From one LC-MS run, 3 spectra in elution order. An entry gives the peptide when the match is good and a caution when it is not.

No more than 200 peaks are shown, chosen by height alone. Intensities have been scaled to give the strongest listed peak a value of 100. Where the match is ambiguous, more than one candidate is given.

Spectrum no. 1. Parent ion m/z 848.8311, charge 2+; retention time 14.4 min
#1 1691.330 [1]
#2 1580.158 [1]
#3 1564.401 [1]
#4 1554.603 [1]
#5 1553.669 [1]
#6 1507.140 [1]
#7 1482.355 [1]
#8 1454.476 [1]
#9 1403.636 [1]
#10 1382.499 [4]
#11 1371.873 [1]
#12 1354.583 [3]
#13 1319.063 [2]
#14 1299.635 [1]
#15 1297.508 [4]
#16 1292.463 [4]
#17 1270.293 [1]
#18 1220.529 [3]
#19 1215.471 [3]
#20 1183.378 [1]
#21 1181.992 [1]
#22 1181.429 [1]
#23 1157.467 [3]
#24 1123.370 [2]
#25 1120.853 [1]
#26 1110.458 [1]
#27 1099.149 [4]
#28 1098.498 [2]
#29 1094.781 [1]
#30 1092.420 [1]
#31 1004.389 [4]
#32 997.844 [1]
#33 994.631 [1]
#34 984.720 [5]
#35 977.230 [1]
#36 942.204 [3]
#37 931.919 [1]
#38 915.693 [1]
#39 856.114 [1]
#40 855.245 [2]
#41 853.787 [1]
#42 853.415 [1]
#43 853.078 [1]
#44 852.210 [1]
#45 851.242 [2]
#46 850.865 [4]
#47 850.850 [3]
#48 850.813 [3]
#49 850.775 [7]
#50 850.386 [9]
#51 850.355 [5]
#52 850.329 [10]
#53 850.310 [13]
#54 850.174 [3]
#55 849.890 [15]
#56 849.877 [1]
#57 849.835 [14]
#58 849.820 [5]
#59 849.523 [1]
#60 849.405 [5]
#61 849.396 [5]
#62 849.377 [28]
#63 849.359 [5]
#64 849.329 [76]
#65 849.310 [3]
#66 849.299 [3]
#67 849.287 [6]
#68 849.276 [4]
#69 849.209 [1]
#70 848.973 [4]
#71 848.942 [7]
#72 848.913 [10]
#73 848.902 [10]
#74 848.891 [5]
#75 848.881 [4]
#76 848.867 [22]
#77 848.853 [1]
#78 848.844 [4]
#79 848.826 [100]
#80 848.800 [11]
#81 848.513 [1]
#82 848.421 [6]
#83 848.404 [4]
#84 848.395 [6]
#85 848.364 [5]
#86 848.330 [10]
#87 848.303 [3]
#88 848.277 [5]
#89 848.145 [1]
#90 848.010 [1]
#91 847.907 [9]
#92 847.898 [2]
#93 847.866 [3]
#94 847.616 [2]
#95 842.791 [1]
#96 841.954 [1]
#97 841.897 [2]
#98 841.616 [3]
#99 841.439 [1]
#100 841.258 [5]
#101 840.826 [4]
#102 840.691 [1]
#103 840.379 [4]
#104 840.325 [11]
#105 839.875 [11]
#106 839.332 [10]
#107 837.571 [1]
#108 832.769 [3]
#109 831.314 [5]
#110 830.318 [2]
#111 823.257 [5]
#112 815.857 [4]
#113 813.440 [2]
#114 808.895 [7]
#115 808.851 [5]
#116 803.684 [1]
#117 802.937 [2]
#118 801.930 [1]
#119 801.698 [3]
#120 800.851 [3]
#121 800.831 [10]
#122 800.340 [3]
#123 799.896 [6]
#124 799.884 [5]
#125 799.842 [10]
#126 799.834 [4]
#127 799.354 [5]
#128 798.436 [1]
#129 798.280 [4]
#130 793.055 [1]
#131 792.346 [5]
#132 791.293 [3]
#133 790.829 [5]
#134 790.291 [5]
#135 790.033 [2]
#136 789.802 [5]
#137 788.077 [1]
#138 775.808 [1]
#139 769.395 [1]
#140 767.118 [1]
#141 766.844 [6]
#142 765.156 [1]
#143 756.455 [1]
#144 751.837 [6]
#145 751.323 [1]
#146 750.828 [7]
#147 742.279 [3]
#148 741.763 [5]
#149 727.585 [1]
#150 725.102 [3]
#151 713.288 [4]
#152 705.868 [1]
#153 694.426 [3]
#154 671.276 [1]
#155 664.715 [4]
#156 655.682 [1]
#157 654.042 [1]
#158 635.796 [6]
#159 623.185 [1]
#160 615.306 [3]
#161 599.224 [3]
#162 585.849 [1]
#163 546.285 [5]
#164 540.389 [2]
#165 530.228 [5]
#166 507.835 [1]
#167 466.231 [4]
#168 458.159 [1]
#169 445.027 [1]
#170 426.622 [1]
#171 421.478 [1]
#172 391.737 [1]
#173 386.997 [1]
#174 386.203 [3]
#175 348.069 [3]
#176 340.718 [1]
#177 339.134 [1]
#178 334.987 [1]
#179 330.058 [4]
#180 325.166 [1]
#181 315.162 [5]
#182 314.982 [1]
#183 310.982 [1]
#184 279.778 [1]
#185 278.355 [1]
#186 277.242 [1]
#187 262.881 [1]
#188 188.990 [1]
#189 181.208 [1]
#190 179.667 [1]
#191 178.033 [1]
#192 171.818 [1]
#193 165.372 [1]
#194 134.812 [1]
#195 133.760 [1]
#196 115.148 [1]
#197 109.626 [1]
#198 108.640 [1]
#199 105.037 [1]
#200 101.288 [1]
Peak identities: 546.285 y4, 713.288 y5, 1123.370 y8, 1382.499 y11, 315.162 b3, 386.203 b4, 615.306 y5-H3PO4, 799.842 precursor-H3PO4 2+, 840.325 precursor-NH3 2+, 848.826 precursor 2+, 800.340 precursor-H3PO4 2+ iso1, 840.826 precursor-NH3 2+ iso1
Peptide call: KADATSS(+79.97)QDS(+79.97)ELER (low) or KADATS(+79.97)SQDS(+79.97)ELER (very low) or KADAT(+79.97)SSQDS(+79.97)ELER (very low)
Same sequence; the site is what is uncertain.
Protein: Protein phosphatase EYA3 (EYA3, Q99504)

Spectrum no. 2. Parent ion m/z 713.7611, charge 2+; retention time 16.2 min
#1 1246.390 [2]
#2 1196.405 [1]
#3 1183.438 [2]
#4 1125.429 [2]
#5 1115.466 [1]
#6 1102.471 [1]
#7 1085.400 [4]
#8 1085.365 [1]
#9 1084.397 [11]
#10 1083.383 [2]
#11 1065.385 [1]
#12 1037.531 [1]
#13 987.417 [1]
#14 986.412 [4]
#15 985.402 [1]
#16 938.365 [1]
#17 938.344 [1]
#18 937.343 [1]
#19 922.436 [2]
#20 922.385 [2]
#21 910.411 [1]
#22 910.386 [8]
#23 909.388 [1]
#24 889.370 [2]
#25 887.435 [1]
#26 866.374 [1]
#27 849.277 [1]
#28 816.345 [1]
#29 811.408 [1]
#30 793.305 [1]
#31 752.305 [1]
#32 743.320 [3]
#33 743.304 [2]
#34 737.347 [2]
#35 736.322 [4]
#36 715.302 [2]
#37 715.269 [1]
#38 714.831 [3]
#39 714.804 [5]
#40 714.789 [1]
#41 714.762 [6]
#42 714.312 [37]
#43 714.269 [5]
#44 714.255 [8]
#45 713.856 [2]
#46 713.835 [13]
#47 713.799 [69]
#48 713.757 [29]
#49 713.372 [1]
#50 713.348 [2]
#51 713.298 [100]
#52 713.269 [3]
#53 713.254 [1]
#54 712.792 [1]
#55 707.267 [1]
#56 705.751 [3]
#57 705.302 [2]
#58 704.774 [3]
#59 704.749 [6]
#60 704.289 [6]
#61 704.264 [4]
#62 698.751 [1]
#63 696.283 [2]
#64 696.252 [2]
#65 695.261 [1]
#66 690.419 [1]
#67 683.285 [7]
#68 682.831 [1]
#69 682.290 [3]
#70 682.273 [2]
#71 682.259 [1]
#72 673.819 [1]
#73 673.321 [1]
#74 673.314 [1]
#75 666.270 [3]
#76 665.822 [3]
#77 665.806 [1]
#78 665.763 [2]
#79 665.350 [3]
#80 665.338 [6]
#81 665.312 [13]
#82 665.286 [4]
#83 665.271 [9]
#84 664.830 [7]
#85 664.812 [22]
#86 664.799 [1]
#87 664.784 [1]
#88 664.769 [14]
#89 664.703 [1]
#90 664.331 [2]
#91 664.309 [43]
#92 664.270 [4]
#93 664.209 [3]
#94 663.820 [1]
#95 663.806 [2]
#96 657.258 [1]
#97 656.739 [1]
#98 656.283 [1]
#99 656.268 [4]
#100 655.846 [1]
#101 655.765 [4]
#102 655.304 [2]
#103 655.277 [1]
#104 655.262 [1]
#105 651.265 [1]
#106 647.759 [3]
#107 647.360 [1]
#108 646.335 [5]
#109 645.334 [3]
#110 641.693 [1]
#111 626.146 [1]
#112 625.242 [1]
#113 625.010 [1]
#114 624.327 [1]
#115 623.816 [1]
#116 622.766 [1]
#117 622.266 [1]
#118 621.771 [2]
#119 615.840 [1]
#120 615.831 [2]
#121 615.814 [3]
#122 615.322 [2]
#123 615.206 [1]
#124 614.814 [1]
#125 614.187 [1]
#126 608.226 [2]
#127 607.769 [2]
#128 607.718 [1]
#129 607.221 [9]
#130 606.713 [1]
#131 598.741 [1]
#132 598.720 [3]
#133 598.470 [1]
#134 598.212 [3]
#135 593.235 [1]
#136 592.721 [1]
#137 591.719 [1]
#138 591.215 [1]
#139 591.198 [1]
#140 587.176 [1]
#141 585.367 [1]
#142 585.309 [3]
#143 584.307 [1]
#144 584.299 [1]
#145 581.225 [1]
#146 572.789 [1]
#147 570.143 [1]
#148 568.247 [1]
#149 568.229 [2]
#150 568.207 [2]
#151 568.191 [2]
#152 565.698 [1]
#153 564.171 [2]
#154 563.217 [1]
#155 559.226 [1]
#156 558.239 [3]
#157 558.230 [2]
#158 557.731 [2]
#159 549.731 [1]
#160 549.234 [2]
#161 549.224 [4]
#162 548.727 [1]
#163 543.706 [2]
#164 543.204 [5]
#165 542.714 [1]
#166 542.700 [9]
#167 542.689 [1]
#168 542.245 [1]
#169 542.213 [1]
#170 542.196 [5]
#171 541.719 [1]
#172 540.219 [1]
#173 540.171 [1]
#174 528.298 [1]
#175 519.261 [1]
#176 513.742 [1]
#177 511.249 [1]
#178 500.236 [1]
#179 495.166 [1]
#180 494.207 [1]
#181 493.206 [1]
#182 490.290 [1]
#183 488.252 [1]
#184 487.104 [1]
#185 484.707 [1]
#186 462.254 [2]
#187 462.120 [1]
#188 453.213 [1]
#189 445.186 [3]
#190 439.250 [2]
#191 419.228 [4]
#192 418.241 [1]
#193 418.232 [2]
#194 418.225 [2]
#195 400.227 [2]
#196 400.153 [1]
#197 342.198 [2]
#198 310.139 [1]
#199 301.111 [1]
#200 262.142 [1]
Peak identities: 453.213 y3, 568.229 y4, 665.286 y5, 736.322 y6, 922.385 y8, 541.719 y9 2+, 1065.385 y9-NH3, 1246.390 y10-NH3, 487.104 b3-H2O, 664.769 precursor-H3PO4 2+, 704.749 precursor-H2O 2+
Peptide call: YT(+79.97)C(+57.02)GEAPDYDR (moderate) or Y(+79.97)TC(+57.02)GEAPDYDR (very low)
Same sequence; the site is what is uncertain.
Protein: Glutathione S-transferase Mu 3 (GSTM3, P21266)

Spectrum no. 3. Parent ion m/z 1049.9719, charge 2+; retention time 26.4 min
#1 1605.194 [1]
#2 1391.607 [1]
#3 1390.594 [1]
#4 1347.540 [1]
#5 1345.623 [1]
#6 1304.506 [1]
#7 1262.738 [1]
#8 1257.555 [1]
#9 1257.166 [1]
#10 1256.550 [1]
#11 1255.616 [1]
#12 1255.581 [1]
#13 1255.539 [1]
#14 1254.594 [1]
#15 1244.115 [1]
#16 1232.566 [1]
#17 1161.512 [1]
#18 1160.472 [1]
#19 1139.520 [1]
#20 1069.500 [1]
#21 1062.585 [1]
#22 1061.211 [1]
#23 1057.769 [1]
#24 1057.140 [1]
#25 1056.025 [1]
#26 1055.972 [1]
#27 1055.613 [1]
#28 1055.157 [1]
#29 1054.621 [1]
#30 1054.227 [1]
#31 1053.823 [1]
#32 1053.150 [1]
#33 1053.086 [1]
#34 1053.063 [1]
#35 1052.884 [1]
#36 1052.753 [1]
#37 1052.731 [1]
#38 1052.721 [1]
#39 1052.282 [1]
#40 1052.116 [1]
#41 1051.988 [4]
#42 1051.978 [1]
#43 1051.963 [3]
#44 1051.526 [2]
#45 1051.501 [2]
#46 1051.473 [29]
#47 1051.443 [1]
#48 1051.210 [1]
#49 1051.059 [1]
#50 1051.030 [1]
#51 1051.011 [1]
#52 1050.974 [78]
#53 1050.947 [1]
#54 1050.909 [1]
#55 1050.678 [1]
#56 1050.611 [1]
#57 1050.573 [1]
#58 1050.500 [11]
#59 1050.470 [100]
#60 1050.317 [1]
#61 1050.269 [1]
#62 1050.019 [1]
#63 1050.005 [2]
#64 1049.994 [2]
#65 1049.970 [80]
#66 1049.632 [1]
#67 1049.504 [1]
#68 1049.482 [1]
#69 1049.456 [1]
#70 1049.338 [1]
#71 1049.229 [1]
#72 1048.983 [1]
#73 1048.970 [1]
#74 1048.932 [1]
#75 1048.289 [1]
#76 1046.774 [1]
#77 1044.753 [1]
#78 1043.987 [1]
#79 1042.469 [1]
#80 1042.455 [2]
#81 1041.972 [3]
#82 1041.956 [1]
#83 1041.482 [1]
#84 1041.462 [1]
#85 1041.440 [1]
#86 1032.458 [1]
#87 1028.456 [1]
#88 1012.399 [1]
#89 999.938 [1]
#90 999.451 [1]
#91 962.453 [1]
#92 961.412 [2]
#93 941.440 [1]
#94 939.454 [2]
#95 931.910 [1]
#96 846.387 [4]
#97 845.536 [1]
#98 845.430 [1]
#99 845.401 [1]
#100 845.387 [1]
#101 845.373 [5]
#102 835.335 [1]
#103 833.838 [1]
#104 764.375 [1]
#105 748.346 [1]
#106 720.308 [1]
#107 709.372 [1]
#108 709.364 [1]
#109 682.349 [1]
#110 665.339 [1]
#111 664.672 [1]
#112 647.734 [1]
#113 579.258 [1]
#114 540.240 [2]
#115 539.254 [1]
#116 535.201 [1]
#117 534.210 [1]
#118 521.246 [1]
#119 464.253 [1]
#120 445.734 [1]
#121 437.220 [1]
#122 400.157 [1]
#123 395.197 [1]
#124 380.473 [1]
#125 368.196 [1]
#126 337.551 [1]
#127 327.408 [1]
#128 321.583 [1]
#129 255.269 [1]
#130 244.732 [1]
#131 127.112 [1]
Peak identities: 845.387 y7, 1160.472 y10, 1390.594 y12, 999.451 y18 2+, 539.254 b5, 709.364 b7, 939.454 b9, 1139.520 b11, 521.246 b5-H2O, 579.258 b6-NH3, 1041.462 precursor-NH3 2+, 1049.970 precursor 2+, 1041.956 precursor-NH3 2+ iso1, 1041.972 precursor-NH3 2+ iso1, 1042.469 precursor-NH3 2+ iso2, 1391.607 y12 iso1
Peptide call: THSVNGITEEADPTIY(+79.97)SGK (high)
Modifications: phosphorylation on Y16 | Molecular formula: C86H136N23O36P | Error: +1.7 ppm | Protein: Cold shock domain-containing protein E1 (CSDE1, O75534)

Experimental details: The biological source of the sample is Homo sapiens. Conditions of this sample: strain: HEK293T; material: cell lysate; extract: TiO2 phosphopeptide enrichment. enzyme=trypsin.